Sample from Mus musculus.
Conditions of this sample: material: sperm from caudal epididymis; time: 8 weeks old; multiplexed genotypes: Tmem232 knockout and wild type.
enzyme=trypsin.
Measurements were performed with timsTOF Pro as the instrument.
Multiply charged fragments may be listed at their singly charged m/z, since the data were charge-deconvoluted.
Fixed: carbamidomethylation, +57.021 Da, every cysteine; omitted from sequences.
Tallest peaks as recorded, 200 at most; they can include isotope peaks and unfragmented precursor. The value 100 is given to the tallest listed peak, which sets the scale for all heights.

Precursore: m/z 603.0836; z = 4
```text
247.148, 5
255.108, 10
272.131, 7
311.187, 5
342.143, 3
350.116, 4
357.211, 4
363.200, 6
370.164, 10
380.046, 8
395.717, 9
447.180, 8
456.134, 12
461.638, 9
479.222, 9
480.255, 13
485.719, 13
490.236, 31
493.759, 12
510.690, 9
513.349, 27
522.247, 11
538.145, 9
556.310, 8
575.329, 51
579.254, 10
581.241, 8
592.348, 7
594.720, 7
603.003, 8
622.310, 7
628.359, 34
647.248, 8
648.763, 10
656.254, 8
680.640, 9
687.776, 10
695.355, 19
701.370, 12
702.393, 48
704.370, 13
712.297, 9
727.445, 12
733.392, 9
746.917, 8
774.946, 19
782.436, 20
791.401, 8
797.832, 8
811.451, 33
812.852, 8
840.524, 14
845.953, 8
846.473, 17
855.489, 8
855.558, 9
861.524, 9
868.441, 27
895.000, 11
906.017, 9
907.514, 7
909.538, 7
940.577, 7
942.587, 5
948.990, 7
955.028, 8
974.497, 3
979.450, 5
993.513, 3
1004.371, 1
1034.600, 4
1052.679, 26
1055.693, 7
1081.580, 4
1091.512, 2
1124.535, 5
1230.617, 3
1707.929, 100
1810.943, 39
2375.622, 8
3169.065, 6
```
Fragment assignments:
* 513.349 = y4
* 727.445 = y6
* 840.524 = y7
* 1052.679 = y9
* 782.436 = y14++
* 1707.929 = y16
* 490.236 = b4
* 702.393 = b6
* 948.990 = b18++
* 845.953 = y16-NH3++
* 895.000 = y17-H2O++
* 493.759 = b10-H2O++
* 357.211 = int. LVSG
ID: [Delta:H(2)C(2)]-RGYSLVSGGTDTHLVLVDLRPK, probability 0.35